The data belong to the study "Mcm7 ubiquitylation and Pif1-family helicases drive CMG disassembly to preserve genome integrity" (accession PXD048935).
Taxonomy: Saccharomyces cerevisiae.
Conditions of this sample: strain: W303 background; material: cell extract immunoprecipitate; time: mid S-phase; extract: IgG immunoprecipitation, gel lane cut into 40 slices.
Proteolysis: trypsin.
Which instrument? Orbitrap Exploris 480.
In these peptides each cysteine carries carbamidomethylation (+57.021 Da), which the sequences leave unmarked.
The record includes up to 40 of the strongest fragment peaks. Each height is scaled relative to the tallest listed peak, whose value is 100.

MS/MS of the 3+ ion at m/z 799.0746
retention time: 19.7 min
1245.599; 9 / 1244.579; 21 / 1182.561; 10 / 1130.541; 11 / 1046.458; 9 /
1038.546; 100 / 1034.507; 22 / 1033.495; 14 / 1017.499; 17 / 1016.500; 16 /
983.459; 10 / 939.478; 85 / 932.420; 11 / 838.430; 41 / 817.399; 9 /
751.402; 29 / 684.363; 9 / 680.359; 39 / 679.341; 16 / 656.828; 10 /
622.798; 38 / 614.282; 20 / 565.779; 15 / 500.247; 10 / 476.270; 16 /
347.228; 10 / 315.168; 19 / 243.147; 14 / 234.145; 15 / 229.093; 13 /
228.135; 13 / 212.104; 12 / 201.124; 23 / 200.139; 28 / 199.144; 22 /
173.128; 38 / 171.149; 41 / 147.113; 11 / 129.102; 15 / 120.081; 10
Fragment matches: 120.08 is Imm-F, 129.10 is y1-H2O, 147.11 is y1, 171.15 is a2, 173.13 is int VT-CO, 199.14 is b2, 200.14 is int NI-CO, 201.12 is int VT, 228.14 is int NI, 229.09 is int NN, 234.15 is y2, 243.15 is int NK, 347.23 is y3, 476.27 is y4, 565.78 is b11^2, 614.28 is b12-NH3^2, 622.80 is b12^2, 679.34 is b13^2, 680.36 is y6, 684.36 is b6, 751.40 is y7, 838.43 is y8, 939.48 is y9, 1016.50 is b10, 1017.50 is b10 13C, 1033.50 is y20-NH3^2, 1038.55 is y10, 1130.54 is b11, 1244.58 is b12
Rank 1: VVNKNESSSANNIVTSAGFELSK
Confidence in the match: 0.99
PTMs: none
Monoisotopic mass: 2394.2027 Da
Cleavages seen: 14 of 22
Protein match: Topoisomerase 1-associated factor 1 (TOF1, P53840)
Residues: 315-337
Precursor neutral mass: 2394.202 Da
Residues whose order the peaks leave open: N3-E6, S7-A10, G18-F19